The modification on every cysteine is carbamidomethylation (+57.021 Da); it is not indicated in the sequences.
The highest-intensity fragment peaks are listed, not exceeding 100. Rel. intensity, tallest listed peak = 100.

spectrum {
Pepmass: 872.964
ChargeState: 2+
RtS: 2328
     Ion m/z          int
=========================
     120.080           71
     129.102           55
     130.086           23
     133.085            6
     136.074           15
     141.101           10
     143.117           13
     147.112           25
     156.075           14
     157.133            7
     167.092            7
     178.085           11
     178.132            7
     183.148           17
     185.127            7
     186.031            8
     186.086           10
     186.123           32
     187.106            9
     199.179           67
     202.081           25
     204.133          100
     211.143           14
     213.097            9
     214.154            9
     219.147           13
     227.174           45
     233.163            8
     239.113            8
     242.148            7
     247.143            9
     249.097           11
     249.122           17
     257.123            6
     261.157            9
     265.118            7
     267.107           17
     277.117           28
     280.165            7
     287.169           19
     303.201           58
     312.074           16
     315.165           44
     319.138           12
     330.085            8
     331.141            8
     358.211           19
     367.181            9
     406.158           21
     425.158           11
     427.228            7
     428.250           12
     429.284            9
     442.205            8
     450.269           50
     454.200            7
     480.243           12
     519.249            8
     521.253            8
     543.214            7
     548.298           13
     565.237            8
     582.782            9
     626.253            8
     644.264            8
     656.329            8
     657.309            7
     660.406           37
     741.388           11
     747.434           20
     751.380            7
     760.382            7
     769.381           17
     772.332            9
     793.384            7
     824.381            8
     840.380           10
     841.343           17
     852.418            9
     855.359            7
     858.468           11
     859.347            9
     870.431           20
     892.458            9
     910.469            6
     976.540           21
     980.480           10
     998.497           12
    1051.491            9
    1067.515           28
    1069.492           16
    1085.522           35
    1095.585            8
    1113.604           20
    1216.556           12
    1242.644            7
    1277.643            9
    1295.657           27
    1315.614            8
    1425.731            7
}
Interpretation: IIFEEHTQSPIFVGK
Confidence: 0.50
Other possibilities: IIFEEHTQSPLFVGK (prob. 0.50)
Neutral mass: 1743.913 Da
What each peak is (best match):
147.112  y1
204.133  y2
303.201  y3
450.269  y4
660.406  y6
747.434  y7
976.540  y9
1113.604  y10
1242.644  y11
227.174  b2
769.381  b6
870.431  b7
998.497  b8
1085.522  b9
1295.657  b11
129.102  y1-H2O
130.086  y1-NH3
186.123  y2-H2O
187.106  y2-NH3
858.468  y8-NH3
1095.585  y10-H2O
548.298  y10-H2O(2+)
751.380  b6-H2O
852.418  b7-H2O
980.480  b8-H2O
1067.515  b9-H2O
582.782  b10-H2O(2+)
1277.643  b11-H2O
199.179  a2
741.388  a6
183.148  internal-PI-CO
211.143  internal-PI
219.147  internal-FV-CO
233.163  internal-IF-CO
239.113  internal-HT
247.143  internal-FV
249.097  internal-EH-H2O
249.122  internal-FE-CO
261.157  internal-IF
267.107  internal-EH
277.117  internal-FE
358.211  internal-PIF
406.158  internal-FEE
454.200  internal-HTQS
543.214  internal-FEEH
120.080  F immonium

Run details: The peptides result from digestion with trypsin. Fragmentation method: HCD.